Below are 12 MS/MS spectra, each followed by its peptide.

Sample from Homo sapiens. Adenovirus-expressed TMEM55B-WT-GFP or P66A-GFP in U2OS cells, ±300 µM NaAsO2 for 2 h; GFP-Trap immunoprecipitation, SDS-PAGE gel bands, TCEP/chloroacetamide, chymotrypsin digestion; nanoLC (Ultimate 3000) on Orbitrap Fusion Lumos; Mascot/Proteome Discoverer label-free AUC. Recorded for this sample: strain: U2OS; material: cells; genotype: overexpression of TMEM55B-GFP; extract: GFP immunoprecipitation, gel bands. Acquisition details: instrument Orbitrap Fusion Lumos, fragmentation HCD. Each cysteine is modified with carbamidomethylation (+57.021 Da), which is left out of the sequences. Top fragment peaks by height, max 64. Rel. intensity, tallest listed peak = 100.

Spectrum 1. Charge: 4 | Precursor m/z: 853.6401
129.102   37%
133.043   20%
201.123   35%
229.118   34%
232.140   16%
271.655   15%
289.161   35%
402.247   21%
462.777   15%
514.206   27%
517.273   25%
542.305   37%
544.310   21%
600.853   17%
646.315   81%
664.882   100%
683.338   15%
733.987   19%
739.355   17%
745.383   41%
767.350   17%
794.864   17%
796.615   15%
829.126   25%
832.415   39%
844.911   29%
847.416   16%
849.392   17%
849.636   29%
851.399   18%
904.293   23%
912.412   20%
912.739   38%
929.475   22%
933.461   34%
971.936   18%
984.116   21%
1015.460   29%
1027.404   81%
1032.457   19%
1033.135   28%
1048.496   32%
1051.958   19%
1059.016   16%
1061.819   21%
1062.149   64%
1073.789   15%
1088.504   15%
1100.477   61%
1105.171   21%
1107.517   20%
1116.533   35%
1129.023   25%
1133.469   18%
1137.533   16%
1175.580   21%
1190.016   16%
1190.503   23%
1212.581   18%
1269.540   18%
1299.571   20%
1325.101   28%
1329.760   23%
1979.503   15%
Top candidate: VESFTIHNGQVPCHFEFINKPDEESYCK, probable, 90%
Assignments: 1027.404 = y(8)+, 1062.149 = y(26)+++ isotope, 1100.477 = y(17)++, 912.739 = y(22)+++ isotope, 129.102 = y(1)-H2O+, 201.123 = a(2)+, 229.118 = b(2)+, 849.636 = precursor-NH3++++ isotope, 1015.460 = b(17)++, 514.206 = y(8)++, 1129.023 = b(19)++, 1061.819 = y(26)+++, 133.043 = immonium C(cam), 912.412 = y(22)+++, 1299.571 = y(21)++, 1051.958 = y(16)++, 733.987 = y(17)+++, 1269.540 = y(10)+, 971.936 = y(15)++, 794.864 = b(14)-H2O++, 849.392 = precursor-NH3++++, 796.615 = y(26)++++

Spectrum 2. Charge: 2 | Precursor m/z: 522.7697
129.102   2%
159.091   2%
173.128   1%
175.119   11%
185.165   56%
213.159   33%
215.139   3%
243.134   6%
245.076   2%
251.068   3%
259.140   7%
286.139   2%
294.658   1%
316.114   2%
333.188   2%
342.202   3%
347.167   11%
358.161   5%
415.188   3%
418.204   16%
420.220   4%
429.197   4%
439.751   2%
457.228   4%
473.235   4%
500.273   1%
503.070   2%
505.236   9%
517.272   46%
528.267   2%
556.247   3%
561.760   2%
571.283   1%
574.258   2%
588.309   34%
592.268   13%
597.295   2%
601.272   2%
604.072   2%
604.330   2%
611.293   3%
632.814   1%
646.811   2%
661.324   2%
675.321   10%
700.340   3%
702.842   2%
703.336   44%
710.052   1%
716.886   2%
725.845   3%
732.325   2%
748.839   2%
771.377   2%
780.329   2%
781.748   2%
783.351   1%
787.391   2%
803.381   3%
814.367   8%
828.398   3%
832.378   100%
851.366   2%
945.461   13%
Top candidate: VLEDAPSGTR, secure, 99%
Assignments: 832.378 = y(8)+, 185.165 = a(2)+, 517.272 = y(5)+, 703.336 = y(7)+, 588.309 = y(6)+, 213.159 = b(2)+, 945.461 = y(9)+, 175.119 = y(1)+, 814.367 = y(8)-H2O+, 259.140 = y(5)++, 243.134 = internal LE, 358.161 = internal LED, 457.228 = b(4)+, 473.235 = y(9)++, 429.197 = internal LEDA, 420.220 = y(4)+, 215.139 = internal LE-CO, 342.202 = b(3)+, 316.114 = internal EDA, 333.188 = y(3)+, 245.076 = internal ED, 528.267 = b(5)+, 500.273 = a(5)+, 294.658 = y(6)++, 571.283 = y(6)-NH3+

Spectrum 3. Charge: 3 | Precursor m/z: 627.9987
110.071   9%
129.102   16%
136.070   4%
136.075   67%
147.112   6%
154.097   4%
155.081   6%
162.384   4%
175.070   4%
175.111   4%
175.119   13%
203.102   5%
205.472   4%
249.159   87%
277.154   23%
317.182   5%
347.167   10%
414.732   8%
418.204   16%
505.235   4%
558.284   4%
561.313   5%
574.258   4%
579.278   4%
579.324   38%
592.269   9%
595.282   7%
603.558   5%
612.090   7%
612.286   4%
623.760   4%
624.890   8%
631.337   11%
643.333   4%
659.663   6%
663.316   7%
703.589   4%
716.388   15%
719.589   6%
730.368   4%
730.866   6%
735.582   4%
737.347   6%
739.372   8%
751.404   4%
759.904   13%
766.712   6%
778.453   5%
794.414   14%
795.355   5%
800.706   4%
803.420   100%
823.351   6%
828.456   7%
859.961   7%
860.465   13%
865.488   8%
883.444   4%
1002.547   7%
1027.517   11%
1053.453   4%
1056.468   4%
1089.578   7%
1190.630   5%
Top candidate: YLSSGIATSHSAKPPTHK, secure, 99%
Assignments: 803.420 = y(16)++, 249.159 = a(2)+, 136.075 = immonium Y, 579.324 = y(5)+, 277.154 = b(2)+, 129.102 = y(1)-H2O+, 716.388 = y(14)++, 794.414 = y(16)-H2O++, 759.904 = y(15)++, 860.465 = y(17)++ isotope, 631.337 = y(12)++, 110.071 = immonium H, 865.488 = y(8)+, 1089.578 = y(10)+, 859.961 = y(17)++, 1002.547 = y(9)+, 147.112 = y(1)+, 1190.630 = y(11)+, 778.453 = y(7)+, 561.313 = y(5)-H2O+, 175.070 = internal SS, 643.333 = b(13)-H2O++, 579.278 = b(12)-H2O++

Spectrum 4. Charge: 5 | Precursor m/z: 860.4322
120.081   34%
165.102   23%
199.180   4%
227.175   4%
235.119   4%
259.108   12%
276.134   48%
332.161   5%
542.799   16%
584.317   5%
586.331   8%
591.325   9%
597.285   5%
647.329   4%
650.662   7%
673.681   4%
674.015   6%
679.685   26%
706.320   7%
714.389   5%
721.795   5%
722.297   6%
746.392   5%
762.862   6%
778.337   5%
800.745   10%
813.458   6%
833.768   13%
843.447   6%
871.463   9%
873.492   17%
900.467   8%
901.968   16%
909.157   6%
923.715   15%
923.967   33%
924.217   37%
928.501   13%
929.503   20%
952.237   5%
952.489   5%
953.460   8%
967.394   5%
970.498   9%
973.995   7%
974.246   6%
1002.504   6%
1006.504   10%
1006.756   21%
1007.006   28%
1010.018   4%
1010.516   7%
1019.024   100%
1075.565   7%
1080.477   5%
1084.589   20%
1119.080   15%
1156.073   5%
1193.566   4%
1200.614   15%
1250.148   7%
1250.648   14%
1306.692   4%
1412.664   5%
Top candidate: FQMSLPGHEDCGTILIVYSIPHGIQGPEHPNPGKPFTAR, probable, 90%
Assignments: 1019.024 = y(19)++, 276.134 = b(2)+, 120.081 = immonium F, 679.685 = y(19)+++, 165.102 = y(3)-H2O++, 1084.589 = y(10)+, 873.492 = y(8)+, 901.968 = y(17)++, 542.799 = y(10)++, 1119.080 = y(21)++, 1200.614 = y(22)++, 1250.648 = y(23)++ isotope, 833.768 = y(23)+++, 259.108 = b(2)-NH3+, 800.745 = y(22)+++, 970.498 = y(18)++, 591.325 = y(5)+, 871.463 = y(24)+++, 1010.516 = y(19)-NH3++, 1250.148 = y(23)++, 1075.565 = y(20)++, 909.157 = y(25)+++, 722.297 = b(13)-H2O++ isotope, 332.161 = internal MSL, 778.337 = b(14)-H2O++, 721.795 = b(13)-H2O++, 746.392 = y(21)+++, 227.175 = internal IL, 199.180 = internal IL-CO, 647.329 = y(18)+++, 235.119 = internal PH, 1306.692 = y(24)++, 1010.018 = y(19)-H2O++

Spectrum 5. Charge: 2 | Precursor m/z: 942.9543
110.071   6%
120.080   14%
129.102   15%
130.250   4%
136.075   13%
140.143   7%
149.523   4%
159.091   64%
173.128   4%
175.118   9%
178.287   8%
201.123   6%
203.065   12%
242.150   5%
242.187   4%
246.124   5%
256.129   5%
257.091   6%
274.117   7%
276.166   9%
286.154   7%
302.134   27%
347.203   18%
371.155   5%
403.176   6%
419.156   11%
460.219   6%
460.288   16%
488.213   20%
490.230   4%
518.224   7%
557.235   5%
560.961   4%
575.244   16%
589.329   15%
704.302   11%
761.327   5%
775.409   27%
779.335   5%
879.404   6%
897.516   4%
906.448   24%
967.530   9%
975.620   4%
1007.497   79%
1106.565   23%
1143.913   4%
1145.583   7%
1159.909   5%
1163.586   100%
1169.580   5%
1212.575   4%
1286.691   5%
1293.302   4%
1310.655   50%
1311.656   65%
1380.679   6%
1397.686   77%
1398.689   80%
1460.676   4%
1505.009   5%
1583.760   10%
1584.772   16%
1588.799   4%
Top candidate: SDVWSFGVTMWEIATR, secure, 99%
Assignments: 1163.586 = y(10)+, 1398.689 = y(12)+ isotope, 1007.497 = y(8)+, 1397.686 = y(12)+, 1311.656 = y(11)+ isotope, 159.091 = immonium W, 1310.655 = y(11)+, 302.134 = b(3)+, 775.409 = y(6)+, 906.448 = y(7)+, 1106.565 = y(9)+, 488.213 = b(4)+, 347.203 = y(3)+, 1584.772 = y(13)+ isotope, 575.244 = b(5)+, 460.288 = y(4)+, 589.329 = y(5)+, 120.080 = immonium F, 203.065 = b(2)+, 704.302 = b(6)-H2O+, 1583.760 = y(13)+, 175.118 = y(1)+, 276.166 = y(2)+, 286.154 = internal VW, 1145.583 = y(10)-H2O+, 274.117 = internal WS, 460.219 = a(4)+, 201.123 = internal VT, 557.235 = b(5)-H2O+, 246.124 = internal WS-CO, 779.335 = b(7)+, 761.327 = b(7)-H2O+, 173.128 = internal VT-CO

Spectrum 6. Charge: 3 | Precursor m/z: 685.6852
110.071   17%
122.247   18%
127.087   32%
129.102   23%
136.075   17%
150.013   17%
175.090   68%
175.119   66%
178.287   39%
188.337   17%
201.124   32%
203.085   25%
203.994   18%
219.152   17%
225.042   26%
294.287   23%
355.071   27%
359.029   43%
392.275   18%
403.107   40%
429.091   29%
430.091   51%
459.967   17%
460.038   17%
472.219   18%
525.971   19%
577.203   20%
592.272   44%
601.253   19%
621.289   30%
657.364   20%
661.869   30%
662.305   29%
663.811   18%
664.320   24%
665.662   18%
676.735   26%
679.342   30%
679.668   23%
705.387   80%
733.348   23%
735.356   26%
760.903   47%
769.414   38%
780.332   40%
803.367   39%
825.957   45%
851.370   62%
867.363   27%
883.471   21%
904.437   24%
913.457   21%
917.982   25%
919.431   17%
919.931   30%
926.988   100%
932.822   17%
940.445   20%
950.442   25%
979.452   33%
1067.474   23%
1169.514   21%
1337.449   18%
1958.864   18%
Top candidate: AMSDLQSLQNQHTNALKR, probable, 90%
Assignments: 926.988 = y(16)++, 705.387 = y(12)++, 175.090 = a(2)+, 175.119 = y(1)+, 760.903 = y(13)-NH3++, 825.957 = y(14)++, 769.414 = y(13)++, 661.869 = y(11)++, 203.085 = b(2)+, 917.982 = y(16)-H2O++, 883.471 = y(15)++, 110.071 = immonium H

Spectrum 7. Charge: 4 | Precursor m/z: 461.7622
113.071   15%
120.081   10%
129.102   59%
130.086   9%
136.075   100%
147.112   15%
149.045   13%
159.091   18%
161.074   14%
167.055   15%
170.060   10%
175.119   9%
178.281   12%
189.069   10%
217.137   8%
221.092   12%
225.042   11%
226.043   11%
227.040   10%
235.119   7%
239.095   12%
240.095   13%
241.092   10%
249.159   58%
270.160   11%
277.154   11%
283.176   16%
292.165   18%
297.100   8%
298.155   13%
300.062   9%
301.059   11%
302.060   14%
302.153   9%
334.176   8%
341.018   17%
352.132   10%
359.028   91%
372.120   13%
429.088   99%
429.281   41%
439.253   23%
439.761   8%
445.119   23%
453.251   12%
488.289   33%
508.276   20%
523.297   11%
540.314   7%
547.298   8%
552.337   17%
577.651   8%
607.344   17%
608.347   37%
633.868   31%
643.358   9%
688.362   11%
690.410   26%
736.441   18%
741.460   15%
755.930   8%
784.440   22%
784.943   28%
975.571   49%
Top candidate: LYGMIYKPHALQPGKK, secure, 99%
Assignments: 136.075 = immonium Y, 129.102 = y(1)-H2O+, 249.159 = a(2)+, 975.571 = y(9)+, 429.281 = y(4)+, 488.289 = y(9)++, 633.868 = y(11)++, 784.943 = y(14)++ isotope, 690.410 = y(12)++, 784.440 = y(14)++, 552.337 = y(10)++, 283.176 = internal PGK, 147.112 = y(1)+, 741.460 = y(7)+, 277.154 = b(2)+, 523.297 = y(14)+++, 352.132 = internal YGM, 302.153 = internal GMI, 130.086 = y(1)-NH3+, 755.930 = y(13)++, 334.176 = b(3)+, 577.651 = y(15)+++, 439.761 = y(8)++, 547.298 = internal PHALQ, 540.314 = y(5)-NH3+

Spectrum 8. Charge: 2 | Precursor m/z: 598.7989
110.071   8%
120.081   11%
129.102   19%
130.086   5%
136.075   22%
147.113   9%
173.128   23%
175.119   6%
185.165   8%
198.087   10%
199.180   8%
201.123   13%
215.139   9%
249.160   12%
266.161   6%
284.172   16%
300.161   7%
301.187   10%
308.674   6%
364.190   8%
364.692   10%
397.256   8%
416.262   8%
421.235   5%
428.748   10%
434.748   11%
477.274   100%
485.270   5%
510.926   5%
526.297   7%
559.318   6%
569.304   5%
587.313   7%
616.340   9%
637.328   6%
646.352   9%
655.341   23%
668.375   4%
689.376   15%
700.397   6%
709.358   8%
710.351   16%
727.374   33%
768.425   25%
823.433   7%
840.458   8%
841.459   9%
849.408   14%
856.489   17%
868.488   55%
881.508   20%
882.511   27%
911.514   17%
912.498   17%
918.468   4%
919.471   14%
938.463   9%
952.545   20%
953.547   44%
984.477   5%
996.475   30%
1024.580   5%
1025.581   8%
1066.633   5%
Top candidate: TVFCMQLAAR, probable, 90%
Assignments: 996.475 = y(8)+, 173.128 = a(2)+, 689.376 = y(6)+, 849.408 = y(7)+, 201.123 = b(2)+, 120.081 = immonium F, 175.119 = y(1)+

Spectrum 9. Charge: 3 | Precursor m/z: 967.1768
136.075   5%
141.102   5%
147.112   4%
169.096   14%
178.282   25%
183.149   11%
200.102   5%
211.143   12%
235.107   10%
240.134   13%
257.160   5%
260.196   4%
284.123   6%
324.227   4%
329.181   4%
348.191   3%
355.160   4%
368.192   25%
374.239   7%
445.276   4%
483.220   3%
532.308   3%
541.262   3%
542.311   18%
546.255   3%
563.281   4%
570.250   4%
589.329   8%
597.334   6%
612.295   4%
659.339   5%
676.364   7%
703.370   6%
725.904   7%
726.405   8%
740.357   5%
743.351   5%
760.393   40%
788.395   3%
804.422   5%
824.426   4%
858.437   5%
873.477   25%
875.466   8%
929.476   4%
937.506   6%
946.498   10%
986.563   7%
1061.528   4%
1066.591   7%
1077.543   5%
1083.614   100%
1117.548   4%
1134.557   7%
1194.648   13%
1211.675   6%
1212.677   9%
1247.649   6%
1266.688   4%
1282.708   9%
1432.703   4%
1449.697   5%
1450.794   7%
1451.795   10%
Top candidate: YALTNIQAAMGLSDPAAQPLLGNGSANIK, probable, 90%
Assignments: 1083.614 = y(11)+, 760.393 = y(8)+, 368.192 = internal PAAQ, 873.477 = y(9)+, 542.311 = y(11)++, 169.096 = internal PA, 1194.648 = y(12)-NH3+, 240.134 = internal PAA, 211.143 = internal PL, 183.149 = internal PL-CO, 1451.795 = y(15)+ isotope, 946.498 = b(9)+, 235.107 = b(2)+, 1282.708 = y(13)+, 589.329 = y(6)+, 875.466 = b(8)+, 726.405 = y(15)++ isotope, 1134.557 = b(11)+, 725.904 = y(15)++, 676.364 = b(6)+, 1066.591 = y(11)-NH3+, 1450.794 = y(15)+, 986.563 = y(10)+, 374.239 = y(3)+, 703.370 = y(7)+, 1211.675 = y(12)+, 1247.649 = b(12)+, 597.334 = y(12)-H2O++, 284.123 = internal DPA, 1077.543 = b(10)+, 136.075 = immonium Y, 858.437 = b(8)-NH3+, 659.339 = b(6)-NH3+, 804.422 = b(7)+, 1449.697 = b(14)+, 200.102 = internal QA, 141.102 = internal PA-CO, 563.281 = b(5)+, 445.276 = y(4)+, 929.476 = b(9)-NH3+, 355.160 = internal DPAA, 147.112 = y(1)+, 324.227 = internal PLL, 329.181 = internal LTN, 260.196 = y(2)+, 546.255 = b(5)-NH3+, 532.308 = y(5)+, 348.191 = b(3)+

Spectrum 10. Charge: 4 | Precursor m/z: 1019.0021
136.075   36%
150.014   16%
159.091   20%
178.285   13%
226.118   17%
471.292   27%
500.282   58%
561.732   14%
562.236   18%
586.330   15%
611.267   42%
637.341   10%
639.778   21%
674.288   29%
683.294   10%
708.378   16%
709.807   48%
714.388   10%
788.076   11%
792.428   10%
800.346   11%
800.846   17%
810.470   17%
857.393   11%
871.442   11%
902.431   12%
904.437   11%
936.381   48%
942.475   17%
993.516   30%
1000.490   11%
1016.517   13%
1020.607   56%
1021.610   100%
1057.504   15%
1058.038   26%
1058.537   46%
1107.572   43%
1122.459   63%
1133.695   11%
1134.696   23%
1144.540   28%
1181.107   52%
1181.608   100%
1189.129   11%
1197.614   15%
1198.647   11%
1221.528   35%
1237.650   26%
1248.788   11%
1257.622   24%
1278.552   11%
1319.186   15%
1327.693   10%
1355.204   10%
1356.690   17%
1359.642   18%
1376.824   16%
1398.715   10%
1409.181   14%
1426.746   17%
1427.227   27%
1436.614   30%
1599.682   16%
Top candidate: (+42.01)-AAGQNGHEEWVGSAYLFVESSLDKVVLSDAYAHPQQK, secure, 99%
Assignments: 1181.608 = y(21)++ isotope, 1122.459 = b(10)+, 500.282 = y(4)+, 1181.107 = y(21)++, 709.807 = b(14)-H2O++, 936.381 = b(9)+, 1058.537 = y(19)++ isotope, 1107.572 = y(20)++, 611.267 = b(11)++, 136.075 = immonium Y, 1221.528 = b(11)+, 1436.614 = b(14)+, 993.516 = y(18)++, 674.288 = b(13)-H2O++, 1144.540 = y(10)+, 1058.038 = y(19)++, 1237.650 = y(22)++, 1257.622 = y(11)+, 639.778 = b(12)++, 159.091 = immonium W, 562.236 = b(10)++ isotope, 800.846 = b(15)++ isotope, 1356.690 = y(12)+, 942.475 = y(8)+, 226.118 = internal PQ, 708.378 = y(6)+, 1599.682 = b(15)+, 1319.186 = y(23)++, 1057.504 = y(9)+, 561.732 = b(10)++, 871.442 = y(7)+, 1278.552 = b(12)+, 800.346 = b(15)++, 683.294 = b(13)++, 792.428 = y(14)++, 637.341 = y(5)+

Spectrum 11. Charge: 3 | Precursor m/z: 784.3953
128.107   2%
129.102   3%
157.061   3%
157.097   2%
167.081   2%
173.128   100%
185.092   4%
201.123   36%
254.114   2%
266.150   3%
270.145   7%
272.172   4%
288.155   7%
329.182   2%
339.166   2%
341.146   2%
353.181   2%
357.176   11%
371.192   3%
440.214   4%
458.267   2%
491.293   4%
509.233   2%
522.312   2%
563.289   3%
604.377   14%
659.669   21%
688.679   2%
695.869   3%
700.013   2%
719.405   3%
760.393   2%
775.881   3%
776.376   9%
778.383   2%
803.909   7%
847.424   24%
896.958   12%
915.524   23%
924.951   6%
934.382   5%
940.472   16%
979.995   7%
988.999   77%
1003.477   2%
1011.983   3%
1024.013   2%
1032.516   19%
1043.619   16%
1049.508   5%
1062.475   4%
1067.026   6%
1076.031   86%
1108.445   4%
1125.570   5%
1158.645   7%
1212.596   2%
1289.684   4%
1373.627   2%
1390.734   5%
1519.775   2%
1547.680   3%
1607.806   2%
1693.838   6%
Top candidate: SISSPSVSSETMDKPVDLSTRK, secure, 99%
Assignments: 173.128 = a(2)+, 1076.031 = y(20)++, 988.999 = y(18)++, 201.123 = b(2)+, 847.424 = y(15)++, 915.524 = y(8)+, 1032.516 = y(19)++, 1043.619 = y(9)+, 940.472 = y(17)++, 604.377 = y(5)+, 896.958 = y(16)++, 357.176 = b(4)-H2O+, 270.145 = b(3)-H2O+, 288.155 = b(3)+, 979.995 = y(18)-H2O++, 1158.645 = y(10)+, 803.909 = y(14)++, 1693.838 = y(15)+, 1067.026 = y(20)-H2O++, 1390.734 = y(12)+, 491.293 = y(4)+, 185.092 = internal SP, 1289.684 = y(11)+, 719.405 = y(6)+, 129.102 = y(1)-H2O+, 695.869 = y(12)++, 371.192 = internal SPSV, 688.679 = y(19)+++, 458.267 = y(8)++, 167.081 = internal SP-H2O, 1519.775 = y(13)+, 522.312 = y(9)++, 760.393 = y(13)++, 157.097 = internal SP-CO

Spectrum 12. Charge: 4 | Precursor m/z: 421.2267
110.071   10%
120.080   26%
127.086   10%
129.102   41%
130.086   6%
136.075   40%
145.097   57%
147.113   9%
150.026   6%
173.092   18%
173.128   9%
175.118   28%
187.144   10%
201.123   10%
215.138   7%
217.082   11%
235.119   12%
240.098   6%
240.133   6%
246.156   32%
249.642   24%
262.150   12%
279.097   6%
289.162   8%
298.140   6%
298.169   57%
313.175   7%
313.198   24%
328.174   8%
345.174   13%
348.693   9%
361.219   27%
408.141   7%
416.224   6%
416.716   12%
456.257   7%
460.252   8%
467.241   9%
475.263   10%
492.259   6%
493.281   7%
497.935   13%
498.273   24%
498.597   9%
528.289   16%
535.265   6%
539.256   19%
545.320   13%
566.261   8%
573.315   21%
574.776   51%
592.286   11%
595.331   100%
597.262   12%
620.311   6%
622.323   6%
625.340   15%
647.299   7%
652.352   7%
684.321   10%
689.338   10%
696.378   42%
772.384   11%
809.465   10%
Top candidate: TAQEKDSLITPHVSR, secure, 99%
Assignments: 595.331 = y(5)+, 145.097 = a(2)+, 298.169 = y(5)++, 696.378 = y(6)+, 175.118 = y(1)+, 361.219 = y(3)+, 498.273 = y(4)+, 249.642 = y(4)++, 173.092 = b(2)+, 262.150 = y(2)+, 235.119 = internal PH, 110.071 = immonium H, 187.144 = internal IT-CO, 201.123 = internal SL, 809.465 = y(7)+, 348.693 = y(6)++, 173.128 = internal SL-CO, 289.162 = y(5)-H2O++, 215.138 = internal IT